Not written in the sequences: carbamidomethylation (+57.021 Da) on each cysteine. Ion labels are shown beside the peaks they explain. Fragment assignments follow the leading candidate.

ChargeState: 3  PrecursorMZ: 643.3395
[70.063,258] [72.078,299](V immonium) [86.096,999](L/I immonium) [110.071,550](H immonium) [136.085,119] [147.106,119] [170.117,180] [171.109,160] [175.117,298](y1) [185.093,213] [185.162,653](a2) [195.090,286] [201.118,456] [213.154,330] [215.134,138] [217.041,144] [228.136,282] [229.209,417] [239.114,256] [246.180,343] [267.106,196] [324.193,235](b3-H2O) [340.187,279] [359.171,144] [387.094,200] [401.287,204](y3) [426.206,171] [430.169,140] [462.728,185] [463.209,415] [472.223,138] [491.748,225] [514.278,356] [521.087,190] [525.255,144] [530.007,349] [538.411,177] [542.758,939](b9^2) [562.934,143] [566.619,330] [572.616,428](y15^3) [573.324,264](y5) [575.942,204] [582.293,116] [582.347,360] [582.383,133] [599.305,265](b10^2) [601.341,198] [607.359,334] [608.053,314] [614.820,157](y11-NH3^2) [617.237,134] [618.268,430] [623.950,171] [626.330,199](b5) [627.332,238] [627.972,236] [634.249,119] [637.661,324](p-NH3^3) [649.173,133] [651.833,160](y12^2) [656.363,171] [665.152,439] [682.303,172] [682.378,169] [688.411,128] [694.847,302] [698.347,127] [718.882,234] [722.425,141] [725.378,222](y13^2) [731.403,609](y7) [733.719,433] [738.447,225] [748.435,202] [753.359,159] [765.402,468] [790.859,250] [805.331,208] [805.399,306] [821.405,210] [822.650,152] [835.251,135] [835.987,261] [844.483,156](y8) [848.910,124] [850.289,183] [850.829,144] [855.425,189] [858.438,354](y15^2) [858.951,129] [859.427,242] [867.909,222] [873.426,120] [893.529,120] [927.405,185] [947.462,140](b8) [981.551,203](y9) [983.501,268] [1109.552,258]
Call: IVEHFGYTHLSAGDLLR
Match confidence: 99%
Modified residues: none
Elemental formula: C88H134N24O25
Precursor error: +0.8 ppm
Share of listed intensity explained: 30%
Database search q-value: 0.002
Protein match: UMP-CMP kinase (L484_023892, W9RFW9)
Location: 41-57
Order not shown by the fragments: I1-V2, E3-H4, G6-T8, S11-A12, G13-D14

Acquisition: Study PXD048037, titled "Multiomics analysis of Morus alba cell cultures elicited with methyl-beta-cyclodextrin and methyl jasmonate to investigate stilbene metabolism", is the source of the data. The biological source of the sample is Morus alba. Digest: trypsin. The mass spectrometer used was 6550 iFunnel Q-TOF LC/MS, with CID as the fragmentation method.